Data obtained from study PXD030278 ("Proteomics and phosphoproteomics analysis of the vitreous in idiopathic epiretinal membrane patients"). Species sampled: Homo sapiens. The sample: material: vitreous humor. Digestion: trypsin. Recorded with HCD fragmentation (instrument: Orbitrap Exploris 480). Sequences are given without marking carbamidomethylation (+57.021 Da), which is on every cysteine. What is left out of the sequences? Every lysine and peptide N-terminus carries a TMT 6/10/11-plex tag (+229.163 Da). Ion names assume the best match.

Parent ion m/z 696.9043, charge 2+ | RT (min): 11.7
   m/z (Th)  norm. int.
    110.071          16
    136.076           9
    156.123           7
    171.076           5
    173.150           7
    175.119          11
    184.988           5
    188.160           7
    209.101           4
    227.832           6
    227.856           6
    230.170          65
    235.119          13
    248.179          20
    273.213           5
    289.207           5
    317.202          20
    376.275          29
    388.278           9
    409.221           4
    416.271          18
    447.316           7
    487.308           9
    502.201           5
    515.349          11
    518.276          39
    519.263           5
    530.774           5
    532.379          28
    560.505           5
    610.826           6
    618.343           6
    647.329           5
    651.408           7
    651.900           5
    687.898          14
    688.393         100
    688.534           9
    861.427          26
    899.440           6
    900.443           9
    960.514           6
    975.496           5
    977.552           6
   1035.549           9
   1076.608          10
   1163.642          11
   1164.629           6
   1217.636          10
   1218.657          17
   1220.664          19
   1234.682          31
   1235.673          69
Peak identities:
376.275	y1
532.379	y2
1076.608	y7
317.202	b1
416.271	b2
487.308	b3
861.427	b6
515.349	y2-NH3
960.514	y6-NH3
289.207	a1
388.278	a2
687.898	prec-H2O++
688.393	prec-NH3++
230.170	tag ion
ID: SVACVDRK - 99%
Modified residues: only the fixed ones
Elemental formula: C53[13C]8H107N15[15N]2O17S
Theoretical neutral mass: 1391.7961 Da
Precursor mass error: -1.4 ppm
Matched intensity: 45%
Backbone bonds with an ion: 5 of 7
Species: Homo sapiens